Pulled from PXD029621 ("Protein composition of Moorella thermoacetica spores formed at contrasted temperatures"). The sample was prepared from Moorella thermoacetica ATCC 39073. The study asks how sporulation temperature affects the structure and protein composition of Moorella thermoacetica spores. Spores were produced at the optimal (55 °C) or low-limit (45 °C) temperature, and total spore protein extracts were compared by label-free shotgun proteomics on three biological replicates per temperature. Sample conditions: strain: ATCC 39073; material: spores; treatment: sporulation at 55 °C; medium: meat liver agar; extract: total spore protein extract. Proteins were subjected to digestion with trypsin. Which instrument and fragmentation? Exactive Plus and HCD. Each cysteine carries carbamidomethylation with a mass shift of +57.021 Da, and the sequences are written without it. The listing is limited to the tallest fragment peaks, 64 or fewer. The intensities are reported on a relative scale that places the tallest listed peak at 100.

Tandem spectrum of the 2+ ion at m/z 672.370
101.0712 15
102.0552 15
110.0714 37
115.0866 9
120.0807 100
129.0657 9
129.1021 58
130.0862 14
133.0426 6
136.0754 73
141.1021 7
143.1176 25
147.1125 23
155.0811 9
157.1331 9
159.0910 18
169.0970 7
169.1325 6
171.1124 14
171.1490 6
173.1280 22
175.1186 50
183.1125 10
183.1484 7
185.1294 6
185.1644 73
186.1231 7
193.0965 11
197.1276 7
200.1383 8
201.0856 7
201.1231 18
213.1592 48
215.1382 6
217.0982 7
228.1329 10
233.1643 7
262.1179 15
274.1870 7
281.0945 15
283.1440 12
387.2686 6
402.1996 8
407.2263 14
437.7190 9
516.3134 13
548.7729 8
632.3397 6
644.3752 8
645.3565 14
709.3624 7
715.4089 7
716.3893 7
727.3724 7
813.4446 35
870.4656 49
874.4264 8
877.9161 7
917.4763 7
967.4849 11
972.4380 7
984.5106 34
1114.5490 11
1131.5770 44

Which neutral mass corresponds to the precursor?
1342.725 Da, the result of (m/z minus 1.00728) times 2.

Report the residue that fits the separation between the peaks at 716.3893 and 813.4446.
It works out to 97.0553, which fits proline (P) (residue mass 97.0528).

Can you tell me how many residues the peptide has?
It has 12 residues.

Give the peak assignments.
{"175.1186": "y1", "274.1870": "y2", "387.2686": "y3", "516.3134": "y4", "645.3565": "y5", "716.3893": "y6", "813.4446": "y7", "407.2263": "y7 2+", "870.4656": "y8", "984.5106": "y9", "1131.5770": "y10", "213.1592": "b2", "967.4849": "y9-NH3", "1114.5490": "y10-NH3", "185.1644": "a2", "141.1021": "internal-PA-CO", "155.0811": "internal-GP", "169.0970": "internal-PA", "201.0856": "internal-AE", "262.1179": "internal-FN", "102.0552": "imm E", "120.0807": "imm F"}

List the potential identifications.
- LVFNGPAEELVR: 0.99

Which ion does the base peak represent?
m/z 120.0807 is imm F: the immonium ion of phenylalanine.